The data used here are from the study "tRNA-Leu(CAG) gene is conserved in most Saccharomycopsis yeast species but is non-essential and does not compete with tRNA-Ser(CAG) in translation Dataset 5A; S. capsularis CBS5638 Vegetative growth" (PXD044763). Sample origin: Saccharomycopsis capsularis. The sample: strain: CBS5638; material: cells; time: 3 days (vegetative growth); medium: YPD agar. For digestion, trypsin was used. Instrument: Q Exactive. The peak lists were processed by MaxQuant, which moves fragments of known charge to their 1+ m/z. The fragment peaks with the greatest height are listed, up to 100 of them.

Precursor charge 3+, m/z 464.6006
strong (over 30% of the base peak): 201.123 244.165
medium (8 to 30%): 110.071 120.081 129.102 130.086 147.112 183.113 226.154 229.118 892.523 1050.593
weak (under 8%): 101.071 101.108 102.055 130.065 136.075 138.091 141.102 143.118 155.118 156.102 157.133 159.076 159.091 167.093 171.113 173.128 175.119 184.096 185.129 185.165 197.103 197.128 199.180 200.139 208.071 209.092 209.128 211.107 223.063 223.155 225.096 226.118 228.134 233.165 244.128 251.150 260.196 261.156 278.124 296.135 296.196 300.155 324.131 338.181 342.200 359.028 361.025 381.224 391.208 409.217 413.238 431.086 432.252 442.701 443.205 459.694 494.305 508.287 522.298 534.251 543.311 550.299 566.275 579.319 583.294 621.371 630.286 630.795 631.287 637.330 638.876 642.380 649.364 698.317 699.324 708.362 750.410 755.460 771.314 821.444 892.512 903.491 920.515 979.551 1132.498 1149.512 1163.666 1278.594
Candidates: {"DLIASHLVEAVPK": "99%"}
Mods: none
Molecular formula: C63H106N16O19
Calculated mass: 1390.7820 Da
Precursor mass error: -1.5 ppm
Cleavages seen: 10 of 12
Neutral mass: 1390.780 Da
Interpreted peaks:
ion	m/z
y1	147.112
y2	244.165
y5	543.311
y6	642.380
y7	755.460
y8	892.523
y9	979.551
y10	1050.593
y11	1163.666
y12^2+	638.876
b2	229.118
b3	342.200
b4	413.238
b6	637.330
b7	750.410
y1-18	129.102
y1-17	130.086
y2-18	226.154
b2-18	211.107
a2	201.123
AV-28 internal	143.118
IA-28 internal	157.133
AS internal	159.076
AV internal	171.113
IA internal	185.129
SH-28 internal	197.103
VP internal	197.128
HL-28 internal	223.155
SH internal	225.096
HL internal	251.150
ASH-18 internal	278.124
ASH internal	296.135
VEA internal	300.155
SHL internal	338.181
IASH internal	409.217
immonium K	101.108
immonium E	102.055
immonium H	110.071